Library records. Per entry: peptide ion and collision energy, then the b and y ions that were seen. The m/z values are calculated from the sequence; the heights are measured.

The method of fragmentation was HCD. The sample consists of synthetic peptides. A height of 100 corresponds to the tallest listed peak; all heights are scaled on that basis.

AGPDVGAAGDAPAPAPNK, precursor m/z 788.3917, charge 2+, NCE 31
129.066	5	b2
147.113	10	y1
226.119	8	b3
341.146	33	b4
358.208	41	y3
429.246	5	y4
440.214	27	b5
497.235	7	b6
526.298	49	y5
540.278	8	y12 2+
568.273	13	b7
618.323	31	y14 2+
639.310	10	b8
694.388	34	y7
724.362	33	y16 2+
765.425	27	y8
811.358	6	b10
880.452	8	y9
937.474	50	y10
1008.511	43	y11
1079.548	26	y12
1136.569	100	y13
1235.638	12	y14
1350.665	8	y15

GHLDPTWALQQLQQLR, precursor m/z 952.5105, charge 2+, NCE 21
175.119	13	y1
195.088	31	b2
288.203	5	y2
308.172	35	b3
416.262	10	y3
423.199	100	b4
544.320	12	y4
621.299	8	b6
657.404	8	y5
741.415	10	y12 2+
785.463	14	y6
798.928	5	y13 2+
807.378	20	b7
855.470	19	y14 2+
878.416	16	b8
913.521	18	y7
924.000	11	y15 2+
991.500	15	b9
1026.605	17	y8
1097.643	24	y9
1119.558	10	b10
1247.617	5	b11
1283.722	8	y10
1360.701	8	b12
1384.770	5	y11
1481.822	87	y12
1488.759	7	b13
1596.849	28	y13
1729.902	6	b15

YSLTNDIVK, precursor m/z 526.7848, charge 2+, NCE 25
147.113	14	y1
246.181	9	y2
251.103	77	b2
345.195	1	y6 2+
359.265	5	y3
364.187	2	b3
401.737	20	y7 2+
445.253	2	y8 2+
465.234	4	b4
474.292	3	y4
579.277	1	b5
588.335	20	y5
689.383	75	y6
694.304	2	b6
802.467	100	y7
807.388	1	b7
889.499	66	y8
906.457	1	b8

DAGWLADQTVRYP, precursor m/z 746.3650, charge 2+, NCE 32
116.071	13	y1
187.071	11	b2
244.093	7	b3
279.134	11	y2
430.172	30	b4
435.235	24	y3
534.303	10	y4
543.256	11	b5
614.293	4	b6
635.351	16	y5
729.320	1	b7
763.410	31	y6
878.437	42	y7
949.474	100	y8
1062.558	71	y9
1213.596	9	b11
1248.637	3	y10
1305.659	4	y11
1376.659	2	b12

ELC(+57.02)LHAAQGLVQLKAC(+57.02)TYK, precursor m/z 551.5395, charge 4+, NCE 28
147.113	8	y1
243.134	4	b2
310.176	3	y2
370.871	2	y9 3+
442.239	5	y7 2+
470.259	1	y12 3+
506.268	16	y8 2+
521.289	3	b14 3+
544.968	1	b15 3+
555.802	45	y9 2+
563.303	43	y15 3+
571.254	4	y4
600.998	37	y16 3+
612.344	14	y10 2+
640.855	100	y11 2+
642.292	12	y5
654.341	96	y17 3+
692.036	8	y18 3+
704.884	28	y12 2+
740.403	11	y13 2+
770.387	17	y6
775.922	27	y14 2+
795.382	3	b7
844.451	11	y15 2+
883.471	16	y7
1011.529	11	y8
1110.598	4	y9

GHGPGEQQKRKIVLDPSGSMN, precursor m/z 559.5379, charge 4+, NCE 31
133.061	100	y1
195.088	37	b2
252.109	10	b3
264.101	9	y2
332.146	1	b7 2+
351.133	1	y3
406.183	1	b5
408.155	1	y4
472.600	1	b13 3+
482.270	1	y13 3+
510.295	1	b14 3+
535.226	1	b6
548.637	8	b15 3+
580.988	2	b16 3+
602.321	1	b11 2+
609.999	5	b17 3+
610.656	4	y16 3+
629.006	14	b18 3+
629.663	7	y17 3+
658.017	51	b19 3+
681.021	1	y19 3+
701.697	6	b20 3+
708.397	2	b13 2+
764.939	3	b14 2+
822.452	14	b15 2+
914.495	1	b17 2+
943.006	2	b18 2+
943.991	1	y17 2+
986.522	14	b19 2+

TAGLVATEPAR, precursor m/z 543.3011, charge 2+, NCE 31
173.092	22	b2
175.119	9	y1
230.114	54	b3
343.198	34	b4
442.266	7	b5
472.251	8	y4
513.303	1	b6
573.299	34	y5
614.351	1	b7
644.336	100	y6
743.393	87	b8
743.405	87	y7
856.489	6	y8
913.510	45	y9
984.547	1	y10

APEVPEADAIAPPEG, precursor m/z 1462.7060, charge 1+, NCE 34
169.097	11	b2
205.082	2	y2
298.140	64	b3
302.135	32	y3
397.208	21	b4
399.187	100	y4
470.225	4	y5
623.304	12	b6
694.341	5	b7
809.368	11	b8
880.405	13	b9
993.489	8	b10
1064.526	3	b11

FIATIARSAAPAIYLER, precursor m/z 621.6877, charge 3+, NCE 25
175.119	3	y1
261.160	19	b2
332.197	3	b3
417.246	2	y3
431.245	19	y7 2+
466.272	1	b9 2+
466.764	1	y8 2+
501.790	2	b10 2+
502.282	1	y9 2+
580.309	6	y4
585.835	1	b12 2+
623.849	2	y11 2+
659.367	9	y12 2+
693.393	4	y5
715.909	7	y13 2+
764.430	3	y6
766.433	20	y14 2+
801.952	100	y15 2+
858.494	6	y16 2+
861.483	11	y7
931.536	2	b9
932.520	2	y8
1002.573	11	b10

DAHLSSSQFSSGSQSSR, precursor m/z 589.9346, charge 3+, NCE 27
175.119	19	y1
187.071	2	b2
262.151	6	y2
282.640	3	y5 2+
324.130	15	b3
349.183	18	y3
349.659	8	b7 2+
354.667	10	y7 2+
398.183	9	y8 2+
413.688	17	b8 2+
437.214	15	b4
471.717	7	y9 2+
477.242	17	y4
487.222	17	b9 2+
524.246	11	b5
530.738	13	b10 2+
564.274	25	y5
611.278	10	b6
621.295	87	y6
698.310	9	b7
708.327	100	y7
795.359	94	y8
826.369	77	b8
942.428	30	y9
973.437	17	b9
1060.469	5	b10

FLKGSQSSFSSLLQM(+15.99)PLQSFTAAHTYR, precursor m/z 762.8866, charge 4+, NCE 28
175.119	30	y1
261.160	13	b2
338.182	8	y2
389.255	5	b3
439.230	9	y3
464.574	8	y12 3+
491.753	4	b9 2+
527.259	7	y9 2+
535.269	4	b10 2+
556.272	12	y14 3+
576.289	16	y4
591.289	13	y10 2+
593.966	5	y15 3+
635.327	8	b12 2+
647.326	16	y5
647.831	14	y11 2+
661.367	4	b6
696.357	100	y12 2+
718.363	11	y6
748.399	11	b7
755.899	4	b14 2+
769.875	58	y13 2+
819.411	16	y7
829.416	13	b15 2+
833.904	34	y14 2+
835.431	19	b8
839.413	7	y22 3+
890.446	30	y15 2+
946.988	6	y16 2+
966.479	17	y8
982.499	15	b9
990.504	8	y17 2+
998.514	3	b18 2+
1034.020	9	y18 2+
1053.511	26	y9
1069.531	8	b10
1156.563	13	b11
1181.570	17	y10
1194.586	4	y21 2+
1269.647	14	b12
1391.707	24	y12

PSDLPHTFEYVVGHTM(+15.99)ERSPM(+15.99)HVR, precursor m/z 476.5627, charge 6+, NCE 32
175.119	30	y1
185.092	17	b2
274.187	10	y2
300.119	20	b3
324.161	21	b6 2+
374.685	29	b7 2+
411.246	13	y3
413.203	17	b4
448.219	30	b8 2+
449.737	12	y7 2+
471.556	40	y11 3+
490.563	32	y12 3+
510.256	9	b5
512.740	100	b9 2+
514.259	15	y8 2+
523.586	34	y13 3+
587.776	13	y9 2+
594.272	29	b10 2+
638.300	35	y10 2+
735.340	12	y12 2+
742.366	8	y6
1024.473	18	b9

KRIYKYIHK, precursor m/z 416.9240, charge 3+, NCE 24
147.113	22	y1
280.663	10	y4 2+
284.172	10	y2
345.227	49	b5 2+
397.256	11	y3
426.758	9	b6 2+
483.300	8	b7 2+
551.830	95	b8 2+
560.319	38	y4
560.835	100	y8 2+
688.414	8	y5
689.446	12	b5
965.593	5	b7

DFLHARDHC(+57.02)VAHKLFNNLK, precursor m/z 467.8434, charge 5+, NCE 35
147.113	100	y1
260.197	28	y2
263.103	39	b2
318.179	3	y5 2+
331.495	3	b8 3+
338.535	2	y8 3+
370.696	5	b6 2+
374.240	18	y3
374.721	3	y6 2+
384.838	3	b9 3+
428.209	7	b7 2+
438.769	25	y7 2+
448.580	6	y11 3+
487.226	3	b12 3+
488.283	22	y4
494.266	2	y12 3+
496.738	13	b8 2+
507.298	25	y8 2+
513.246	4	b4
529.925	8	b13 3+
567.619	11	b14 3+
576.754	15	b9 2+
584.642	4	y14 3+
592.351	6	y10 2+
608.321	33	y15 3+
626.288	3	b10 2+
635.351	44	y5
654.008	19	y16 3+
661.807	5	b11 2+
672.366	7	y11 2+
730.366	7	b18 3+
740.896	3	y12 2+
748.435	39	y6
798.409	3	y13 2+
850.926	4	b14 2+
855.411	5	b7
876.530	12	y7
992.470	2	b8
1013.589	2	y8